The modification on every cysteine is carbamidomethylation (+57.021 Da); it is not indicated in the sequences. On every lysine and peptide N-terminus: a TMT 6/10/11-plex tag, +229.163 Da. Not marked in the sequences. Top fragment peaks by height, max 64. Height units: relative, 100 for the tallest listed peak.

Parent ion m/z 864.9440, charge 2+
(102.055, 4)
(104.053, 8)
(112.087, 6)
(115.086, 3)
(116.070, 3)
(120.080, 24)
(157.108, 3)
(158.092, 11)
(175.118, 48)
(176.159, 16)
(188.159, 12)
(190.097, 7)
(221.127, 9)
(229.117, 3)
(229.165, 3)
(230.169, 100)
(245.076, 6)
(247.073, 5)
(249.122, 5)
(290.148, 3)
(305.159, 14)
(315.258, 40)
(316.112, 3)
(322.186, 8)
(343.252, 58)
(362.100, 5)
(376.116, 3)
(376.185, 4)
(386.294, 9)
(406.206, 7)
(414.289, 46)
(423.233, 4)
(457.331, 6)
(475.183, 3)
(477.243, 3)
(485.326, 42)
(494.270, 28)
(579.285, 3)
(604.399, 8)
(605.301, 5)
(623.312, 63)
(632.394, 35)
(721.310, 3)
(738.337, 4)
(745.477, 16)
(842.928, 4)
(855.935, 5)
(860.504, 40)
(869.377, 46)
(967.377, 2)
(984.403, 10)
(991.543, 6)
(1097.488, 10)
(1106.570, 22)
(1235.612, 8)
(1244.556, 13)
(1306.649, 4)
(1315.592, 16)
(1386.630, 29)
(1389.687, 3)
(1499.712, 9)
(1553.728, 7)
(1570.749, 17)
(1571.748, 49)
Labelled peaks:
y1	175.118
y2	322.186
y3	423.233
y4	494.270
y5	623.312
y6	738.337
y7	869.377
y8	984.403
y9	1097.488
y10	1244.556
y11	1315.592
y12	1386.630
b1	343.252
b2	414.289
b3	485.326
b4	632.394
b5	745.477
b6	860.504
b7	991.543
b8	1106.570
b9	1235.612
b10	1306.649
y1-18	157.108
y1-17	158.092
y2-17	305.159
y3-17	406.206
y4-17	477.243
y5-18	605.301
y6-17	721.310
y8-17	967.377
b11-18	1389.687
a1	315.258
a2	386.294
a3	457.331
a4	604.399
precursor-18^2	855.935
int TF-28	221.127
int LD	229.117
int DE	245.076
int DM	247.073
int TF	249.122
int AAF	290.148
int DEA	316.112
int DMD	362.100
int MDE	376.116
int FLD	376.185
int LDMD	475.183
imm E	102.055
imm M	104.053
imm R-17	112.087
imm F	120.080
intact tag	230.169
Top hit: LAAFLDMDEATFR - 99%
Modifications: only the fixed ones
Chemical formula: C75[13C]4H122N17[15N]O23S
Monoisotopic mass: 1727.8755 Da
Intensity explained: 87%
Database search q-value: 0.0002
Organism: Nematostella vectensis
Measured neutral mass: 1727.873 Da
Order taken from the database: none

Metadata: This one is from Nematostella vectensis. Sample conditions: material: decellularized mesoglea (extracellular matrix). Digest: trypsin. Instrument: Q Exactive.